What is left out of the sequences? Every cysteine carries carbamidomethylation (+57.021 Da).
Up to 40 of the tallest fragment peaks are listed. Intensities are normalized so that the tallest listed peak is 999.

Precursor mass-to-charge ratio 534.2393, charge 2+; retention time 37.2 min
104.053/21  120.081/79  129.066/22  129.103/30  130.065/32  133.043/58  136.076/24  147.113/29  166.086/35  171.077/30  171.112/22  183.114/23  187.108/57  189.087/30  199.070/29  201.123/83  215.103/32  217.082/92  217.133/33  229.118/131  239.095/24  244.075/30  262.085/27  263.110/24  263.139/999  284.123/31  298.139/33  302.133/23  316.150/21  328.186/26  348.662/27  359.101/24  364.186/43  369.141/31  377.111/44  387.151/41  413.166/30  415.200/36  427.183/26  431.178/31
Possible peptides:
* IDVSECTPF - very likely
PTMs: only the fixed ones
Chemical formula: C46H70N10O17S
Mass error: -0.1 ppm
Intensity explained: 79%
Bonds covered: 5 of 8
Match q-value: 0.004
Precursor neutral mass: 1066.464 Da
Specificity: one end was not made by the enzyme
Peak labels: imm. F = 120.08 | imm. C(cam) = 133.04 | y(1) = 166.09 | internal VS = 187.11 | internal SE-CO = 189.09 | internal SE-H2O = 199.07 | a(2) = 201.12 | internal DV = 215.10 | internal SE = 217.08 | b(2) = 229.12 | internal CT-H2O = 244.08 | internal CT = 262.09 | y(2) = 263.14 | internal DVS-H2O = 284.12 | internal VSE-H2O = 298.14 | internal DVS = 302.13 | internal VSE = 316.15 | b(3) = 328.19 | internal SEC-H2O = 359.10 | y(3) = 364.19 | internal SEC = 377.11 | internal DVSE = 431.18

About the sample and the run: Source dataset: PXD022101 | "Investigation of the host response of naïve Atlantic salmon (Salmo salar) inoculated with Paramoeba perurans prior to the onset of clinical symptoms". In terms of species, the sample is from Salmo salar. Serum diluted in Tris/SDS buffer, reduced with DTT, FASP clean-up, iodoacetamide alkylation, trypsin digestion, C18 StageTip desalting; 60 min C18 nanoLC gradient, Q Exactive data-dependent top-12 HCD, label-free. Recorded for this sample: material: blood serum. Digest: trypsin. Tandem mass spectra were obtained on Q Exactive by means of HCD fragmentation.